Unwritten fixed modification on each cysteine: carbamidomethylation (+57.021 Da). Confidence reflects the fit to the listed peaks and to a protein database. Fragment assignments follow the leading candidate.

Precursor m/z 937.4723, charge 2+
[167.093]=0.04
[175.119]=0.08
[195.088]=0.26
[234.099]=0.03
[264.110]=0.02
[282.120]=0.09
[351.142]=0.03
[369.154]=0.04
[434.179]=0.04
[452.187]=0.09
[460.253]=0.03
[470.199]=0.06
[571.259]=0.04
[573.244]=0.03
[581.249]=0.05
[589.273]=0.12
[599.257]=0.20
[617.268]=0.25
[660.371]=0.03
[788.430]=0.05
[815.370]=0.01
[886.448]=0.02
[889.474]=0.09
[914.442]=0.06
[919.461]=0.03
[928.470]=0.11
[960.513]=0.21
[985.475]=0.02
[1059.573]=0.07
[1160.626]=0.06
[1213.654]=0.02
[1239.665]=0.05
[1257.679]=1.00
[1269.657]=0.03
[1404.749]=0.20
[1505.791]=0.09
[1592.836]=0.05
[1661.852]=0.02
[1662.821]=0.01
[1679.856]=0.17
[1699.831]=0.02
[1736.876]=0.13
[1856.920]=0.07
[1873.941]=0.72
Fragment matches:
a2: 167.09
y1: 175.12
b2: 195.09
b3-H2O: 264.11
b3: 282.12
b4-H2O: 351.14
b4: 369.15
b5-H2O: 452.19
y4: 460.25
b5: 470.20
a6: 589.27
b6-H2O: 599.26
b6: 617.27
y6: 660.37
y8: 788.43
b8: 815.37
a9: 886.45
y9: 889.47
b9: 914.44
precursor-H2O 2+: 928.47
y10: 960.51
b10: 985.48
y11: 1059.57
y12: 1160.63
y13-H2O: 1239.67
y13: 1257.68
y14: 1404.75
y15: 1505.79
y16: 1592.84
y17-H2O: 1661.85
y17-NH3: 1662.82
y17: 1679.86
b18: 1699.83
y18: 1736.88
precursor: 1873.94
Ranked matches:
  HGSSTFPTVATGATVGLDR (99%)
Modifications: none | Elemental formula: C80H128N24O28 | Monoisotopic mass: 1872.9330 Da | Bond coverage: 14 of 18 | Species: Verticillium dahliae | Residues whose order the peaks leave open: G12-A13, T14-V15, G16-D18

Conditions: The sample analysed here came from Verticillium dahliae JR2. Sample details: strain: JR2; material: mycelium; medium: potato dextrose medium; time: 72 h growth; extract: GFP-Trap affinity pull-down. The protease here was trypsin. Which instrument? Q Exactive HF. Fragments with a clear isotope pattern were recalculated as singly charged ions.